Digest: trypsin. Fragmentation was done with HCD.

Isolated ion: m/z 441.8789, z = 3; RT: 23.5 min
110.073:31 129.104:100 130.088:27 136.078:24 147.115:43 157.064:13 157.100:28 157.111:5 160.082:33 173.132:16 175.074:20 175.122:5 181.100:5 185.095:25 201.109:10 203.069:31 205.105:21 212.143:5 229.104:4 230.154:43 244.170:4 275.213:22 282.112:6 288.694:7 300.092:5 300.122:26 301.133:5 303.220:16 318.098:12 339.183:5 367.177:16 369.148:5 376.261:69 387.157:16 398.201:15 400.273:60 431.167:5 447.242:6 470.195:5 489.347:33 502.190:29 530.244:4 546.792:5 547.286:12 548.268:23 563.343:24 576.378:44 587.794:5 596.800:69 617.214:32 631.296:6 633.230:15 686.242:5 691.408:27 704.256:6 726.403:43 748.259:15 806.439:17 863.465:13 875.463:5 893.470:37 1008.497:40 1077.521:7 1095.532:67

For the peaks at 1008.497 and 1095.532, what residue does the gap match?
A gap of 87.035 fits serine (S), residue mass 87.032.

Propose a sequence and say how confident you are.
MPSDSDDSLTKK
Chance of being right: 0.99

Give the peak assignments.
{"147.12": "y1", "275.21": "y2", "376.26": "y3", "489.35": "y4", "576.38": "y5", "288.69": "y5²⁺", "691.41": "y6", "806.44": "y7", "893.47": "y8", "447.24": "y8²⁺", "1008.50": "y9", "1095.53": "y10", "548.27": "y10²⁺", "596.80": "y11²⁺", "398.20": "y11³⁺", "229.10": "b2", "431.17": "b4", "633.23": "b6", "748.26": "b7", "129.10": "y1-H2O", "130.09": "y1-NH3", "875.46": "y8-H2O", "1077.52": "y10-H2O", "587.79": "y11-H2O²⁺", "201.11": "a2", "157.10": "int. PS-CO", "175.07": "int. SD-CO", "185.10": "int. PS", "203.07": "int. SD", "212.14": "int. TK-H2O", "230.15": "int. TK", "282.11": "int. PSD-H2O", "300.12": "int. PSD", "318.10": "int. DSD", "387.16": "int. PSDS", "502.19": "int. PSDSD", "617.21": "int. PSDSDD"}